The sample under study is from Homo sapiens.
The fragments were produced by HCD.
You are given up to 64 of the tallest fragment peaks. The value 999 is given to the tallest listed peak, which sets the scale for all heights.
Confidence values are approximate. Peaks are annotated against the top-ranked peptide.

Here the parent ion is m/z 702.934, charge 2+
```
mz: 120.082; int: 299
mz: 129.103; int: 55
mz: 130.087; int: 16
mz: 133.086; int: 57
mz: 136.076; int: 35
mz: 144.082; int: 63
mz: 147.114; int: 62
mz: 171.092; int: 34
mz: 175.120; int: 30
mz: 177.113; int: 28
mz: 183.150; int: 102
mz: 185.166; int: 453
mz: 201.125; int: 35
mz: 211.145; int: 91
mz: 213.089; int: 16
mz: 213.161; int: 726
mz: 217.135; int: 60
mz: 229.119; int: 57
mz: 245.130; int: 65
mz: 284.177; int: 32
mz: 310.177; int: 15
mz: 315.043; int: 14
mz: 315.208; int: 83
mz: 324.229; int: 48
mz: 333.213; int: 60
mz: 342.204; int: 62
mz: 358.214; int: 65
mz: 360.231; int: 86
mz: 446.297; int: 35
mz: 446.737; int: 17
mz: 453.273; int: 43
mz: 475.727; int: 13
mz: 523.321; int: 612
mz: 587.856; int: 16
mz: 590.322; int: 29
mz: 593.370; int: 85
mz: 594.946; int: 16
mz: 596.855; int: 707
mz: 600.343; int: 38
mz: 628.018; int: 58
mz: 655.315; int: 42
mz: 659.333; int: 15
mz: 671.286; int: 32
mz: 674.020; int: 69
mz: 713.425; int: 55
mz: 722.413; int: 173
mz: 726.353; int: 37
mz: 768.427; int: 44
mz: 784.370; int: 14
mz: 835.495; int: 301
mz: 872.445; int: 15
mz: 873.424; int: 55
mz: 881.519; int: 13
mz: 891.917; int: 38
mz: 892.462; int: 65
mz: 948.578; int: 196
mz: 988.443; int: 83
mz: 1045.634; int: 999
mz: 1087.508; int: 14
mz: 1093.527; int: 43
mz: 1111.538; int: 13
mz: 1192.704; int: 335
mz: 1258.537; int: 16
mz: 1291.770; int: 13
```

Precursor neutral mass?
In daltons, 1403.853, from (m/z − 1.00728) × 2.

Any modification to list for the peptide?
No reportable modification.

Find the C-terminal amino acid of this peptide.
K, lysine.

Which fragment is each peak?
120.082 immonium F | 129.103 y1-H2O | 130.087 y1-NH3 | 147.114 y1 | 183.150 int(PL-CO) | 185.166 a2 | 201.125 int(LS) | 211.145 int(PL) | 213.161 b2 | 217.135 int(FP-CO) | 245.130 int(FP) | 315.208 y3-H2O | 324.229 int(PLL) | 333.213 y3 | 358.214 int(FPL) | 360.231 b3 | 446.297 y4 | 453.273 int(PLLE) | 523.321 y9++ | 587.856 y10-H2O++ | 593.370 y5 | 596.855 y10++ | 600.343 int(PLLEF) | 713.425 int(PLLEFL) | 722.413 y6 | 835.495 y7 | 948.578 y8 | 1045.634 y9 | 1192.704 y10 | 1291.770 y11

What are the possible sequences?
LVFPLLEFLSVK - 99%

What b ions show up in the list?
b2 and b3.

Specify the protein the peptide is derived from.
Eukaryotic translation initiation factor 3 subunit E (EIF3E, P60228), residues 18 to 29.

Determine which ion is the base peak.
m/z 1045.634 is assigned as y9, that is, the last 9 residues (PLLEFLSVK), charge 1+.